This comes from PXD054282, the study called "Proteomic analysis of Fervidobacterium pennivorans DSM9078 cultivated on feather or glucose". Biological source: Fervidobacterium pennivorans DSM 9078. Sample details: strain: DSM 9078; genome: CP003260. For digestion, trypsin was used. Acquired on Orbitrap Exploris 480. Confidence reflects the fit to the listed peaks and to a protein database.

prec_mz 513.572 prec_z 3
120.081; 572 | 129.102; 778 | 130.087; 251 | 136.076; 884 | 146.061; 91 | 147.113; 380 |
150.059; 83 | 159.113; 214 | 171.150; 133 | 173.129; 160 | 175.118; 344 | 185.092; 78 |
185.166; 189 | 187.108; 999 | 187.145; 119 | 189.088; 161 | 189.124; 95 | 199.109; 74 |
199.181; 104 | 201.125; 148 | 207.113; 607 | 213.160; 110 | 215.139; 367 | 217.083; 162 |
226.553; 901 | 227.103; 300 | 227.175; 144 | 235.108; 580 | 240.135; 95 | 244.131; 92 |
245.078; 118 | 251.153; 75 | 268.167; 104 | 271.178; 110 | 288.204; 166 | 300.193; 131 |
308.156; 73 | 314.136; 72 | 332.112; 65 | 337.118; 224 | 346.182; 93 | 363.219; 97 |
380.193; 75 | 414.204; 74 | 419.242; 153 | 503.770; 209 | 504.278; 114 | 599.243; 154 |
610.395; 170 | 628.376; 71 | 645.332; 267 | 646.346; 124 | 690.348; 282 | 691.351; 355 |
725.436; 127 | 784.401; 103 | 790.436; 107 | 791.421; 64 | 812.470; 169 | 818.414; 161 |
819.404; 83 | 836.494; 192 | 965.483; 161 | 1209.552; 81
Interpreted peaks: y1 +K = 147.11; y6 = 818.41; y7 +F = 965.48; y9 +DE = 1209.55; b2 +LS = 201.13; y1-H2O = 129.10; y1-NH3 = 130.09; a2 = 173.13; SED internal = 332.11; EHI internal = 380.19; F immonium = 120.08; Y immonium = 136.08
Top candidate: LSEDEFYEHIEK (85%)
Monoisotopic mass: 1537.6937 Da
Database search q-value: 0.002
Source protein: SMODS-associated and fused to various effectors domain-containing protein (Ferpe_1557, H9UDN1)
Organism: Fervidobacterium pennivorans
Neutral mass: 1537.694 Da
Residues the ladder does not order: L1-S2, D4-E5, Y7-E11